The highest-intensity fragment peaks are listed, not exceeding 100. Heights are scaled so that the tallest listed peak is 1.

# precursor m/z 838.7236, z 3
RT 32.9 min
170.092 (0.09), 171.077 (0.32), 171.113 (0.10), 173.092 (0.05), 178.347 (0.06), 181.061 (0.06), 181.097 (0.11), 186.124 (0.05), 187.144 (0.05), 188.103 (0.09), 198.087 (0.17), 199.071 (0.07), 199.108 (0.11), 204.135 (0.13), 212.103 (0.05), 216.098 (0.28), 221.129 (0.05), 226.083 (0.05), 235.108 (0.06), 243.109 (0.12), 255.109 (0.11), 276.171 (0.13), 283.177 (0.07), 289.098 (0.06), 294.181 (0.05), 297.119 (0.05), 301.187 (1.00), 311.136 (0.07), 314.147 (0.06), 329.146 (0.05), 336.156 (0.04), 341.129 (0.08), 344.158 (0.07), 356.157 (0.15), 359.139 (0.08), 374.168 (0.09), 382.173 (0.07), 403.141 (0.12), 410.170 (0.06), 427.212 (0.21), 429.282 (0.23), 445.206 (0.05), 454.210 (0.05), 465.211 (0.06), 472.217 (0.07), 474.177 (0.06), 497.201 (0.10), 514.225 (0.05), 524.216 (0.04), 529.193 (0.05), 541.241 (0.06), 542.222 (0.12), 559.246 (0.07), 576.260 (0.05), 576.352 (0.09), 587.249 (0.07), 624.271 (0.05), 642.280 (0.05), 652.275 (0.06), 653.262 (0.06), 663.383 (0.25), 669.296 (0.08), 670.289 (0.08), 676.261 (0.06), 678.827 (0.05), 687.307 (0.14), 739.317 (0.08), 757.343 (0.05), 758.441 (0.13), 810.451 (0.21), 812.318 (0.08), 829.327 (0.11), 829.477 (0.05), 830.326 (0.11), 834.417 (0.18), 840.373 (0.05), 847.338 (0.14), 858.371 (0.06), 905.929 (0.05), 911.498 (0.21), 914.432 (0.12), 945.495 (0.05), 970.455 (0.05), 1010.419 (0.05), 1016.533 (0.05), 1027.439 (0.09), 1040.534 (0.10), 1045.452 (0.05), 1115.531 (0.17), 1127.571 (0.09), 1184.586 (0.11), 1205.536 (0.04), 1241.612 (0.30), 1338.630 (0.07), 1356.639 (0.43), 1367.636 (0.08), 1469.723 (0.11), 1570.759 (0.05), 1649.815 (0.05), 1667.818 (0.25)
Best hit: [Carbamidomethyl]-GTGTANQC[Carbamidomethyl]PTIDGGSETFSFKPGK (prob. 75%)
Observed mass: 2513.149 Da
Fragment annotation: int PT-CO = 171.113, int TA = 173.092, int PT-H2O = 181.097, y(2)-H2O = 186.124, a(2) = 188.103, b(2)-H2O = 198.087, int PT = 199.108, y(2) = 204.135, b(2) = 216.098, int FS = 235.108, int NQ = 243.109, b(3)-H2O = 255.109, int FK = 276.171, y(3)-H2O = 283.177, int QC[Carbamidomethyl] = 289.098, y(3) = 301.187, int ANQ = 314.147, int TFS = 336.156, int C[Carbamidomethyl]PT-H2O = 341.129, int GTAN = 344.158, b(4)-H2O = 356.157, int C[Carbamidomethyl]PT = 359.139, b(4) = 374.168, int FSF = 382.173, int NQC[Carbamidomethyl] = 403.141, y(4) = 429.282, b(5) = 445.206, int ANQC[Carbamidomethyl] = 474.177, b(6)-H2O = 541.241, b(6)-NH3 = 542.222, b(6) = 559.246, y(5) = 576.352, y(6) = 663.383, b(7)-H2O = 669.296, b(7)-NH3 = 670.289, y(13) 2+ = 678.827, b(7) = 687.307, y(7) = 810.451, b(8)-H2O = 829.327, b(8)-H2O isotope = 830.326, y(16) 2+ = 834.417, b(8) = 847.338, y(17)-NH3 2+ = 905.929, y(8) = 911.498, y(17) 2+ = 914.432, b(10)-H2O = 1027.439, y(9) = 1040.534, b(10) = 1045.452, y(10) = 1127.571, y(11) = 1184.586, y(12) = 1241.612, y(13)-H2O = 1338.630, y(13) = 1356.639, y(14) = 1469.723, y(15) = 1570.759, y(16)-H2O = 1649.815, y(16) = 1667.818

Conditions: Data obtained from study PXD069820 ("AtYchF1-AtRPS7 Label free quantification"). The analysed material came from Arabidopsis thaliana. Label-free proteomics of Arabidopsis seedlings overexpressing AtYchF1 or AtRPS7 in their respective knockdown mutant backgrounds. Lines expressing interaction-deficient mutant forms are included to assess the functional significance of the YchF1–RPS7 interaction, with Columbia wild type as a control. Experimental condition: material: whole seedlings; time: 11 days old. The enzyme used for digestion was trypsin. Instrument used: Orbitrap Fusion Lumos. Fragmentation used: HCD.